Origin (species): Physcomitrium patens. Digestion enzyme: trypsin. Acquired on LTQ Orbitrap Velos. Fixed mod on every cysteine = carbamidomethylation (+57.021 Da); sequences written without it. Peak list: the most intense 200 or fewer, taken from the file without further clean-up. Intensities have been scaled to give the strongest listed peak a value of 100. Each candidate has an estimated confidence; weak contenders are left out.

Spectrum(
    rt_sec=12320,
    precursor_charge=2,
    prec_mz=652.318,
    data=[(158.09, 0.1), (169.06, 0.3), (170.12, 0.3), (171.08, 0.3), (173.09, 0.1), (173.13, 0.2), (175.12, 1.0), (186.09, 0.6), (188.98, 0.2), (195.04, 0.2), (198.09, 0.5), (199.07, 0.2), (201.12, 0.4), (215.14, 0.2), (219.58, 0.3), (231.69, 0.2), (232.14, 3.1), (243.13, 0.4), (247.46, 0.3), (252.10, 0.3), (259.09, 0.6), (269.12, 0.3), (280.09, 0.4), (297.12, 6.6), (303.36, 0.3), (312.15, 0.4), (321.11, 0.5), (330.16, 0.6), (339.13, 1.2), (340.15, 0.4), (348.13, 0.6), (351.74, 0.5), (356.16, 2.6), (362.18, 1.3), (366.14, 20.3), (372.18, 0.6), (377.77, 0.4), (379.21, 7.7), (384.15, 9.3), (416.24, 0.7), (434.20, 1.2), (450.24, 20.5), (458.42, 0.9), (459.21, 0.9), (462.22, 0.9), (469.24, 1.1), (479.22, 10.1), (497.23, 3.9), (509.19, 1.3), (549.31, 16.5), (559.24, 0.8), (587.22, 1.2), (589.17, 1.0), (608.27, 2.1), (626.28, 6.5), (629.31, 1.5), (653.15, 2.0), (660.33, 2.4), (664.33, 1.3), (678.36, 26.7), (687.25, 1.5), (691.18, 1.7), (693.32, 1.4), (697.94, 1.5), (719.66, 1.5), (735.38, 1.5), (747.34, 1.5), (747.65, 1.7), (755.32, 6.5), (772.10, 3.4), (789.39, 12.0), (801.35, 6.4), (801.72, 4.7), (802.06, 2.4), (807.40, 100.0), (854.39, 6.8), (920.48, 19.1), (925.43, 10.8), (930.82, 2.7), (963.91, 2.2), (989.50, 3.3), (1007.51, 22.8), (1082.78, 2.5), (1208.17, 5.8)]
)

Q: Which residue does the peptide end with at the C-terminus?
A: It is arginine (R).

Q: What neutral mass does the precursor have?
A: M = (m/z − 1.00728) × 2 = 1302.621 Da.

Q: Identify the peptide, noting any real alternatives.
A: [Gln->pyro-Glu]-QGQSLEEVAFGR
Assignment confidence: confident, 99%

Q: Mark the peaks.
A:
158.09  y1-NH3
169.06  b2
173.13  SL-CO internal
175.12  y1
186.09  GQ internal
201.12  SL internal
215.14  LE-CO internal
232.14  y2
243.13  LE internal
259.09  EE internal
269.12  a3
280.09  b3-NH3
297.12  b3
312.15  SLE-H2O internal
330.16  SLE internal
356.16  a4
362.18  y3-NH3
366.14  b4-H2O
379.21  y3
384.15  b4
450.24  y4
459.21  SLEE internal
479.22  b5-H2O
497.23  b5
549.31  y5
608.27  b6-H2O
626.28  b6
678.36  y6
755.32  b7
789.39  y7-H2O
807.40  y7
854.39  b8
920.48  y8
925.43  b9
989.50  y9-H2O
1007.51  y9

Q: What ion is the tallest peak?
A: m/z 807.40 is due to y7, that is, the last 7 residues (EEVAFGR), charge 1+.